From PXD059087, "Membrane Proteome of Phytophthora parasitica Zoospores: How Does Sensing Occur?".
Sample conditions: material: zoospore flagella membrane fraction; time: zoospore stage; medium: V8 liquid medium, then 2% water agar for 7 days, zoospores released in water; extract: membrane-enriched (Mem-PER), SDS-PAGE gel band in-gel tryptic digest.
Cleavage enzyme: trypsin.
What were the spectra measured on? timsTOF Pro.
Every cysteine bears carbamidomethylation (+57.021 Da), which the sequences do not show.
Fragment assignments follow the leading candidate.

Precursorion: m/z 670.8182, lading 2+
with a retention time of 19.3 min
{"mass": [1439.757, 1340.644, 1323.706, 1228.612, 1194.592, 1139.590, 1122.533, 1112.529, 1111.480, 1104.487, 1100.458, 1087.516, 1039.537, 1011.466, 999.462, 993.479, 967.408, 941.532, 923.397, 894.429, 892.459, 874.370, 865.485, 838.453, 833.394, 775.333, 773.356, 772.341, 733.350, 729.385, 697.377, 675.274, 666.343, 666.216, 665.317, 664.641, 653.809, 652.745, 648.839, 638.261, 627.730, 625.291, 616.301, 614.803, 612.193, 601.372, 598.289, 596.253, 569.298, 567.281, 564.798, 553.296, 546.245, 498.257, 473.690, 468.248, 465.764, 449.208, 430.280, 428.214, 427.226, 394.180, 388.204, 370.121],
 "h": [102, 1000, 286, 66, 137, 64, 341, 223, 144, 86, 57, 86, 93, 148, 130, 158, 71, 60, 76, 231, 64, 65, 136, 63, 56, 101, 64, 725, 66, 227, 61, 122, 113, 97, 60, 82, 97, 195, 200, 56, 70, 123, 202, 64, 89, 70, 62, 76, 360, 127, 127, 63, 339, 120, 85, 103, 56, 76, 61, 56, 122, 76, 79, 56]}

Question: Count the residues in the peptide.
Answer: Residue count: 13.

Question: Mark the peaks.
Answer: 427.226: b4; 498.257: b5; 546.245: y5; 569.298: b6; 666.343: b7; 675.274: y6; 772.341: y7; 993.479: b10; 1011.466: y10; 1112.529: y11; 1122.533: b11

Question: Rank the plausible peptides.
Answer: VETPAAPEPTEAE (99%)

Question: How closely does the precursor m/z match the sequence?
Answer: Taking 670.8144 as the calculated m/z, the error equals +5.6 ppm.

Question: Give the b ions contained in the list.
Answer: b4, b5, b6, b7, b10 and b11.

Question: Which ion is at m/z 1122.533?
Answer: The peak at m/z 1122.533 is assigned to b11, which represents the first 11 residues (VETPAAPEPTE), charge 1+.